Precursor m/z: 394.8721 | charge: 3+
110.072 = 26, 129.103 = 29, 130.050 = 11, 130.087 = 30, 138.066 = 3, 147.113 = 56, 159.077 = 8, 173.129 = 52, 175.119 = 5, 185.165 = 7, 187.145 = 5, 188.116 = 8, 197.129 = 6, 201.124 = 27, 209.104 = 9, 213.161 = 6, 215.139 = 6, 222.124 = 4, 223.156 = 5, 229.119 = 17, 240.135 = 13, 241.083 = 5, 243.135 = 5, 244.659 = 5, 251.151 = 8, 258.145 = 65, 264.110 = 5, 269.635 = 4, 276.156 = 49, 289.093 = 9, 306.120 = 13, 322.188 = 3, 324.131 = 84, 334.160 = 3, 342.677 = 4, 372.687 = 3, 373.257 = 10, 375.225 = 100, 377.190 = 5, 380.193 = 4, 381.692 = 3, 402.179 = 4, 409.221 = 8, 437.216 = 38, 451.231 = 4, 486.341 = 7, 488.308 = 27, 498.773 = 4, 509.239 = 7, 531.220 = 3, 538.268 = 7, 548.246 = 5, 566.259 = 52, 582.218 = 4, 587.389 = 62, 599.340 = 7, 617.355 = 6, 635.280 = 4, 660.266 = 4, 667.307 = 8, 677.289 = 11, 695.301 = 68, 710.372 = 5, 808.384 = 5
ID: DAHIQ[+0.9840]EIVEK (firm)
Modified residues: deamidation on Q5
Theoretical neutral mass: 1181.5928 Da
Matched intensity: 77%
Backbone bonds with an ion: 8 of 9
Protein: Nicotinamide/nicotinic acid mononucleotide adenylyltransferase 3 (NMNAT3, Q96T66)
Protein positions: 150-159
Fragment matches: H immonium = 110.072, y1-H2O = 129.103, y1-NH3 = 130.087, y1 = 147.113, a2 = 159.077, internal IV-CO = 185.165, y3++ = 188.116, internal VE-CO = 201.124, internal AH = 209.104, internal IV = 213.161, internal IQ[+0.9840]-CO = 215.139, internal HI-CO = 223.156, internal VE = 229.119, internal IQ[+0.9840] = 243.135, y4++ = 244.659, internal HI = 251.151, y2-H2O = 258.145, y2 = 276.156, b3-H2O = 306.120, internal AHI = 322.188, b3 = 324.131, y3 = 375.225, internal HIQ[+0.9840] = 380.193, a4 = 409.221, b4 = 437.216, internal AHIQ[+0.9840] = 451.231, y4 = 488.308, y8++ = 498.773, internal HIQ[+0.9840]E = 509.239, b5-H2O = 548.246, b5 = 566.259, y5-H2O = 599.340, y5 = 617.355, a6 = 667.307, b6-H2O = 677.289, b6 = 695.301, b7 = 808.384

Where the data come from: Sample: Homo sapiens. Digestion protease: trypsin. Fragmentation method: HCD.